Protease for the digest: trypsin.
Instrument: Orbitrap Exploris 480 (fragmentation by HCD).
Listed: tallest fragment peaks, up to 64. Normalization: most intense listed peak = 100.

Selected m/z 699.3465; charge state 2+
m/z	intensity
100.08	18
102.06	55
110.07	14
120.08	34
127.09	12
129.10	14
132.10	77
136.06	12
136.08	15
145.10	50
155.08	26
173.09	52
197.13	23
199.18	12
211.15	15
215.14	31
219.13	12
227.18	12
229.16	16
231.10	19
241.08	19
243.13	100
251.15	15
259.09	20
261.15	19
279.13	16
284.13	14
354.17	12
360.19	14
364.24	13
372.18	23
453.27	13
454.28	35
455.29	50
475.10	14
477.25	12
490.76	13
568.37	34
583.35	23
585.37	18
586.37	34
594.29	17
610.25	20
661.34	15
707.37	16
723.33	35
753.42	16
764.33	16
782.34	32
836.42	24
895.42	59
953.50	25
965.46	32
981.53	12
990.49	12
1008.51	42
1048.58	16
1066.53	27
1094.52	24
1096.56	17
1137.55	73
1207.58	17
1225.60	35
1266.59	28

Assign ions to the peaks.
y2-H2O 243.13
y1 132.10
b10 1137.55
b8 895.42
imm. E 102.06
b2 173.09
a2 145.10
b9 1008.51
y10 1225.60
b7 782.34
b11 1266.59
b2-H2O 155.08
y3-H2O 372.18
int(TE) 231.10
y2 261.15
y9 1096.56
y10-H2O 1207.58
b7-H2O 764.33
y6 753.42
int(LH) 251.15
b3-H2O 284.13
imm. H 110.07
int(LHL) 364.24
int(LL) 227.18
y8 981.53
int(LL-CO) 199.18
b9-H2O 990.49

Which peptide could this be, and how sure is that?
ATEDDLHLLEEL [99%]

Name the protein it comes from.
NADH-quinone oxidoreductase subunit F (SAMN02745218_01106, A0A1M4XJ69, Desulfofundulus australicus), residues 509 to 520.

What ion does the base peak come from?
The peak at m/z 243.13 is assigned to y2-H2O, which represents the last 2 residues (EL), charge 1+ after loss of water.